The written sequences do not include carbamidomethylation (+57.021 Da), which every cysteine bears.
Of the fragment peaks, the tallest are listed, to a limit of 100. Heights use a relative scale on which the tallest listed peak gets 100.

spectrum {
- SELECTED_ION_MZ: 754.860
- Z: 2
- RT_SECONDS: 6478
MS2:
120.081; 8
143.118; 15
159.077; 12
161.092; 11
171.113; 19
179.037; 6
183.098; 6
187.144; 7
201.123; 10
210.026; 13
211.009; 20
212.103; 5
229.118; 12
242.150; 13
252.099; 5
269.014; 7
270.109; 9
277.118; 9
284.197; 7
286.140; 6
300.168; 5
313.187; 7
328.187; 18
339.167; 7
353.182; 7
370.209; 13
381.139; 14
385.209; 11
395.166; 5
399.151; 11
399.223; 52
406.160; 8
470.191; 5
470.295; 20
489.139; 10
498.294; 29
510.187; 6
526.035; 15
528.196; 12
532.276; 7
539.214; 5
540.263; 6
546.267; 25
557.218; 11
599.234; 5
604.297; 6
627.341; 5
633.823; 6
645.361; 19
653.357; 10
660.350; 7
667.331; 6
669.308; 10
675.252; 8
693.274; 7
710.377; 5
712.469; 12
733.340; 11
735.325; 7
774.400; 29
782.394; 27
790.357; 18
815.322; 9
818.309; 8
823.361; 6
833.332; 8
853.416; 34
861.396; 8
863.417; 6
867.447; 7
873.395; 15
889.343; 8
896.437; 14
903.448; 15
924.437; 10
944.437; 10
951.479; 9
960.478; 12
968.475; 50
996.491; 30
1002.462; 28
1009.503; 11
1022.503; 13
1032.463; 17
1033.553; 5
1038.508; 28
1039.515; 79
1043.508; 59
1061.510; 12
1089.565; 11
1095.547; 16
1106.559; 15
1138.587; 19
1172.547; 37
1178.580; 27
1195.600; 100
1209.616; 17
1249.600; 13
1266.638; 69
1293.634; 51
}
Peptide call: AVLDVFEEGTEASAA - 99%
Formula: C65H101N15O26 | Backbone bonds with an ion: 10 of 14 | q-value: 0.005 | From protein: Alpha-1-antichymotrypsin (SERPINA3, P01011) | Position in protein: 361-375 | Neutral mass: 1507.705 Da | Termini: one end was not made by the enzyme
Annotated peaks:
imm(F): 120.081
a2: 143.118
y2: 161.092
b2: 171.113
b3: 284.197
int. VLD: 328.187
b4: 399.223
int. FEE: 406.160
a5: 470.295
b5: 498.294
b6: 645.361
y8: 735.325
b7: 774.400
b8: 903.448
b9: 960.478
b10-H2O: 1043.508
b10: 1061.510
b11-H2O: 1172.547

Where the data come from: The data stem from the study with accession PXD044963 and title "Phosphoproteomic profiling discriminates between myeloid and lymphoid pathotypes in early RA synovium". Biological source: Homo sapiens. Experimental condition: material: synovial tissue biopsy; clinical group: rheumatoid arthritis, lymphoid pathotype; treatment: none (treatment-naive); extract: total proteome. Digest: trypsin. Analysis was carried out on Q Exactive.